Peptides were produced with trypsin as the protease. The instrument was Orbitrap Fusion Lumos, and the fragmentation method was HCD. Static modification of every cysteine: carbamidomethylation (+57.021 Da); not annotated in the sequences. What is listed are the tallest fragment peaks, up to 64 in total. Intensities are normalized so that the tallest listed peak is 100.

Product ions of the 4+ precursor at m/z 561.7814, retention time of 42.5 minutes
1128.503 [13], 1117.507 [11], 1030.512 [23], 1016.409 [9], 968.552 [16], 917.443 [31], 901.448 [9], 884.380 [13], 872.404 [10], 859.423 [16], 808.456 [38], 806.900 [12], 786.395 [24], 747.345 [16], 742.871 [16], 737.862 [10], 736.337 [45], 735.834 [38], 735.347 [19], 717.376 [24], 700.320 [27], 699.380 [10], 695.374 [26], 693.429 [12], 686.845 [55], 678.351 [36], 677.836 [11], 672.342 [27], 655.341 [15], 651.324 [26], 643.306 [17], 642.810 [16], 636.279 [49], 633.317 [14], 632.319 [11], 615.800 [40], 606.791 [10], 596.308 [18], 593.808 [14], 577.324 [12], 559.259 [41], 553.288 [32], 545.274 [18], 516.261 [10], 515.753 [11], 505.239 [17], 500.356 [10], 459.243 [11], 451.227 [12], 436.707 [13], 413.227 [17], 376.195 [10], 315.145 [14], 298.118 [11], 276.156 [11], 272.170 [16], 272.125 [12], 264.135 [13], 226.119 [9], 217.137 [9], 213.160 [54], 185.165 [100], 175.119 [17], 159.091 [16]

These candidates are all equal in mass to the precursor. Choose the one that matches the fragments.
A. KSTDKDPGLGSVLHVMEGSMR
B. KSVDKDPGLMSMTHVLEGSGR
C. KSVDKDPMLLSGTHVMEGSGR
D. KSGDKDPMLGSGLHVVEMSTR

Answer: C

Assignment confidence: probable
Fragment annotation: 175.119 y(1), 376.195 y(4), 505.239 y(5), 636.279 y(6), 735.347 y(7), 872.404 y(8), 436.707 y(8)++, 1117.507 y(11), 559.259 y(11)++, 615.800 y(12)++, 672.342 y(13)++, 737.862 y(14)++, 786.395 y(15)++, 901.448 b(8), 451.227 b(8)++, 606.791 y(12)-H2O++, 655.341 b(6)-H2O, 678.351 b(13)-NH3++